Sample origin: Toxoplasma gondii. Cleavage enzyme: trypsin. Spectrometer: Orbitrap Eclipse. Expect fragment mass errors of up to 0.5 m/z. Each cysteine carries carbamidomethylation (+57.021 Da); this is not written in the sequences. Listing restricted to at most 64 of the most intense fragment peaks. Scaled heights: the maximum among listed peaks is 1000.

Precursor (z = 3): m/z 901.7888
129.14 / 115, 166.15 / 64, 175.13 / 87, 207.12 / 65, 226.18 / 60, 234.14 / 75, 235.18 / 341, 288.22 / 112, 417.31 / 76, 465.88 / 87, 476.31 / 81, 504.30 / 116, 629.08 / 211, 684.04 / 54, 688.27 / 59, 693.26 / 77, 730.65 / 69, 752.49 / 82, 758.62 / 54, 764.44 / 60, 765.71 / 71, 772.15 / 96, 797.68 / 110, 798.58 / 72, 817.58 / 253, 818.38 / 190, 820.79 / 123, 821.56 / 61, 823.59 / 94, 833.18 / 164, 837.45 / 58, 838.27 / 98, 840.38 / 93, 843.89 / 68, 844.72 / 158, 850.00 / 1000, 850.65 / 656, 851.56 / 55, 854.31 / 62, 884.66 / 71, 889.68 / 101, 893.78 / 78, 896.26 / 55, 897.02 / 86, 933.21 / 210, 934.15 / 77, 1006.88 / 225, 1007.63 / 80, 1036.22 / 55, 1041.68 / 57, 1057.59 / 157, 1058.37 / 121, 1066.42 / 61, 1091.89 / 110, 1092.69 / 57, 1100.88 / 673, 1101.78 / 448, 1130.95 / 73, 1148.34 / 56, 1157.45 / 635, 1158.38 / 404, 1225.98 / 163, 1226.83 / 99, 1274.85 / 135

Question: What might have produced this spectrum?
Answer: GVPHLSTFSLAHAEPGGDIERDEIR [almost certain, 99%]

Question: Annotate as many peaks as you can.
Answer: a2 (129.14); y1 (175.13); a3 (226.18); y2 (288.22); y3 (417.31); y7²⁺ (465.88); a5 (476.31); b5 (504.30); y11²⁺ (629.08); y5 (688.27); y12²⁺ (693.26); y14²⁺ (797.68); y6 or y22³⁺ (817.58); y15²⁺ (833.18); y23³⁺ (850.00); y16²⁺ (889.68); y17²⁺ (933.21); y18²⁺ (1006.88); y20²⁺ (1100.88); y21²⁺ (1157.45); y22²⁺ (1225.98)

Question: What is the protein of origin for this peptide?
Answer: Bax inhibitor 1, related protein (TGME49_255895, S8F3E8), residues 77 to 101.